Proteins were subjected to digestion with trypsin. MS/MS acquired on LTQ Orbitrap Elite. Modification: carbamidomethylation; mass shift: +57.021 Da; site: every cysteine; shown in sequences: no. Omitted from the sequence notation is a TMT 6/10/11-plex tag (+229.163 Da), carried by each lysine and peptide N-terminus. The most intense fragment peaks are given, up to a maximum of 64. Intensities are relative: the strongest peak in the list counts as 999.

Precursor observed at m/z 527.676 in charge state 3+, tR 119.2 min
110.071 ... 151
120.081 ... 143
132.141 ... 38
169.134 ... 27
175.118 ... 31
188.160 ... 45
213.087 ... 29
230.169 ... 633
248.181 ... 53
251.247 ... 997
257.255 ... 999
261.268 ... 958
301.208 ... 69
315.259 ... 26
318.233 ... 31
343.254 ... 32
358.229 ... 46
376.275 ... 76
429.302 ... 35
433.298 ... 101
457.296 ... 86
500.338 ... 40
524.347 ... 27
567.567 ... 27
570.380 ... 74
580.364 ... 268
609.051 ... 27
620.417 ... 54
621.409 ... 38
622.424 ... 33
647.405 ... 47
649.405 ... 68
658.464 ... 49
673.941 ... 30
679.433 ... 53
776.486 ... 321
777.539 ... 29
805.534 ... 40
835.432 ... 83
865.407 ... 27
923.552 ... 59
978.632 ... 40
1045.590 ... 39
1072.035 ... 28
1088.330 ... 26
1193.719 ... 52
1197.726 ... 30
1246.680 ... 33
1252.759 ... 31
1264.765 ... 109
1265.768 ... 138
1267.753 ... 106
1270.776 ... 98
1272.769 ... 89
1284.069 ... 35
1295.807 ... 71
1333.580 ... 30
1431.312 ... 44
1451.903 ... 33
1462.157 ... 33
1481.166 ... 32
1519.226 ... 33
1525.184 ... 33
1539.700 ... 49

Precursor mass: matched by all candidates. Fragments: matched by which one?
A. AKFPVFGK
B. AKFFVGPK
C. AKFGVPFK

(A)

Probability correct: 0.99
What each peak is: cleaved tag 230.169, y5 776.486, y3 580.364, imm(F) 120.081, y2 433.298, y1 376.275, b1 301.208, y6 923.552, y4 679.433, b2 658.464, b3 805.534, a3 777.539